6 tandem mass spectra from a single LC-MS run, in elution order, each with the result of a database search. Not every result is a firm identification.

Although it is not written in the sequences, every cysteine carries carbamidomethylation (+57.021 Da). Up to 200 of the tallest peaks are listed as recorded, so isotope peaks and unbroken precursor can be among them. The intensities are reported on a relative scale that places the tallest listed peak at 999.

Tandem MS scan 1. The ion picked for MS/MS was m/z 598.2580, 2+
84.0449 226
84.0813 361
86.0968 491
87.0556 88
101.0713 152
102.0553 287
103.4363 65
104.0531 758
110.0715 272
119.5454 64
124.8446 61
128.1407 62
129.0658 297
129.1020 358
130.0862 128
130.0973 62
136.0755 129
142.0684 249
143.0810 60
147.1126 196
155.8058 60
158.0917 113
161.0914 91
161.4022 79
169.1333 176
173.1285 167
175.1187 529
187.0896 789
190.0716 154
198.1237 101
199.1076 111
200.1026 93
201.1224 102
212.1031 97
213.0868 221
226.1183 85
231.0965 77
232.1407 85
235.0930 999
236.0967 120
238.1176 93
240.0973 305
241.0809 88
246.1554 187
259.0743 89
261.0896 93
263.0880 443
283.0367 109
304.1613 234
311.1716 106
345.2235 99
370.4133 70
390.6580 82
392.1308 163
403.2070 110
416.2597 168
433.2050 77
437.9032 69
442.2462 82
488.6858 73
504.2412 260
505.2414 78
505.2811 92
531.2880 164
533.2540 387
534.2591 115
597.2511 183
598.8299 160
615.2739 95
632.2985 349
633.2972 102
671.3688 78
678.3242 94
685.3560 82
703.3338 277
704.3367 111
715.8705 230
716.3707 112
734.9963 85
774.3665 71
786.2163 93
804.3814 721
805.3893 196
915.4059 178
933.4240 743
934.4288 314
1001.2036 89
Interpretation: MMETAQAEER
Estimated probability: 99%
Explained intensity: 44% | Protein: Ras-related protein Rab-21 (RAB21, A0A671WAL2) | Stretches of unproven order: none
Peak labels: a(2) (235.0930), immonium M (104.0531), y(8) (933.4240), y(7) (804.3814), y(1) (175.1187), b(2) (263.0880), y(5) (632.2985), y(8) M+1 (934.4288), immonium E (102.0553), y(6) (703.3338), y(4) (504.2412), y(2) (304.1613), immonium E-H2O (84.0449), y(7) M+1 (805.3893), b(3) (392.1308), immonium Q (101.0713), a(2) M+1 (236.0967), y(1)-NH3 (158.0917), y(6) M+1 (704.3367), y(5) M+1 (633.2972), y(5)-NH3 (615.2739), y(4) M+1 (505.2414), y(3) (433.2050)

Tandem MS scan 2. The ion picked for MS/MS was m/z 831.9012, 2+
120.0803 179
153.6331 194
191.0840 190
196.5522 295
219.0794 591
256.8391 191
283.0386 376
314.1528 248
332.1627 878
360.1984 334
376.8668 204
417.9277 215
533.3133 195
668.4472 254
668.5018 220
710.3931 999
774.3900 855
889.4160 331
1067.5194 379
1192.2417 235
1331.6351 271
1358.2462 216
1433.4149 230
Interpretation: M(+15.99)AISINQDPM(+15.99)GIQGR
Estimated probability: 90%
Explained intensity: 48% | Protein: Alpha-galactosidase (NAGA, A0A671WXG3) | Stretches of unproven order: M1-A2, S4-I12, Q13-R15
Peak labels: y(7)-CH4SO (710.3931), b(3) (332.1627), b(2) (219.0794), y(10)-CH4SO (1067.5194), y(3) (360.1984), y(12) (1331.6351), b(3)-H2O (314.1528), a(2) (191.0840)

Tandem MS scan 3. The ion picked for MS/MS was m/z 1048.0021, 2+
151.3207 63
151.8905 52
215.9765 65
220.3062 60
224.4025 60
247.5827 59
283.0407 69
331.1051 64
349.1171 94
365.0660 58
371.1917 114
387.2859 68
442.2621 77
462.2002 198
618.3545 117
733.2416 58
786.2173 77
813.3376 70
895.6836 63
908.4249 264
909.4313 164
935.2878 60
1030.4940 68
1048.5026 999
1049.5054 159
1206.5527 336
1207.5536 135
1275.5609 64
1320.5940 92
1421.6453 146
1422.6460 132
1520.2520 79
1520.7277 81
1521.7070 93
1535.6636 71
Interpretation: TSCLIVTNPSNPCGSVFNK
Estimated probability: 90%
Explained intensity: 37% | Protein: Tyrosine aminotransferase (TAT, A0A671UT67) | Stretches of unproven order: T1-C3, I5-V6, P9-N11, P12-K19
Peak labels: y(11) (1206.5527), y(8) (908.4249), b(4) (462.2002), y(8) M+1 (909.4313), y(13) (1421.6453), y(11) M+1 (1207.5536), y(13) M+1 (1422.6460), b(3) (349.1171), y(12) (1320.5940), b(3)-H2O (331.1051)

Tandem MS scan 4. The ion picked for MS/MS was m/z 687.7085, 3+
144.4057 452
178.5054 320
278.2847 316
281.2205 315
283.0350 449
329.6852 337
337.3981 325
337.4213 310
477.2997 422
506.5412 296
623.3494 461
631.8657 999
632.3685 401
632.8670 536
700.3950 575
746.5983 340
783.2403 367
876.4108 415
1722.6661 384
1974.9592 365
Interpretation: LWNTFHPPDLVRPALER
Estimated probability: 60%
Peak labels: y(11)^2+ (631.8657), y(12)^2+ (700.3950), y(11)^2+ M+2 (632.8670), y(11)-NH3^2+ (623.3494), y(8)^2+ (477.2997), y(11)^2+ M+1 (632.3685)

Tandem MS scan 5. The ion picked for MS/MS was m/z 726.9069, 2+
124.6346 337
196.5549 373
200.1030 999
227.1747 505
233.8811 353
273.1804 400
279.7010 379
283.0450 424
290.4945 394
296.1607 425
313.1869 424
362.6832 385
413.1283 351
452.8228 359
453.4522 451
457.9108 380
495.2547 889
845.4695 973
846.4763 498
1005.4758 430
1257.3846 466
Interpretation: (-17.03)-QLAQAISEQQLIK
Estimated probability: 90%
Explained intensity: 31% | Protein: C-type lectin domain family 4 member M-like (LOC115566269, A0A671U7I0) | Stretches of unproven order: Q1-A3, Q4-A5, S7-K13
Peak labels: y(7) (845.4695), b(5) (495.2547), y(7) M+1 (846.4763), b(3) (296.1607), internal LAQ (313.1869)

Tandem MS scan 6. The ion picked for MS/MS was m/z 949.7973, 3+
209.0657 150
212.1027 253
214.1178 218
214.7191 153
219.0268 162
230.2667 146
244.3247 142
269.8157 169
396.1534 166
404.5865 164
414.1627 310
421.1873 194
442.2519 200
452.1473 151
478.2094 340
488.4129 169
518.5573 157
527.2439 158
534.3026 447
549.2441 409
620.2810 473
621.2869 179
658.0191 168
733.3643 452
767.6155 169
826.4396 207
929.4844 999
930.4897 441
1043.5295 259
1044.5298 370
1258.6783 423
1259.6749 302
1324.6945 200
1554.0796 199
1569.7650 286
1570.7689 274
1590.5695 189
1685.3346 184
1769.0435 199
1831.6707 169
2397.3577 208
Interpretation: NVASLGGNIMSAYPNSDLNPVLAAGNCK
Estimated probability: 90%
Explained intensity: 51% | Protein: Xanthine dehydrogenase/oxidase (LOC115577014, A0A671YSL1) | Stretches of unproven order: N1-V2, A3-I9, M10-Y13, P14-L18, P20-V21, N26-K28
Peak labels: y(9) (929.4844), y(6) (620.2810), y(7) (733.3643), y(9) M+1 (930.4897), y(5) (549.2441), y(4) (478.2094), internal PNSD (414.1627), y(15) (1569.7650), y(15) M+1 (1570.7689), y(10) (1043.5295), internal PN (212.1027), b(2) (214.1178), b(9) (826.4396), y(3) (421.1873), y(6) M+1 (621.2869), internal PNSDL (527.2439)

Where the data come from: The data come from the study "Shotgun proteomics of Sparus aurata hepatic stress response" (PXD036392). The sample is from Sparus aurata. Recorded for this sample: material: liver; trial: net handling; time: 45 days. The sample was digested using trypsin. Recorded on Q Exactive.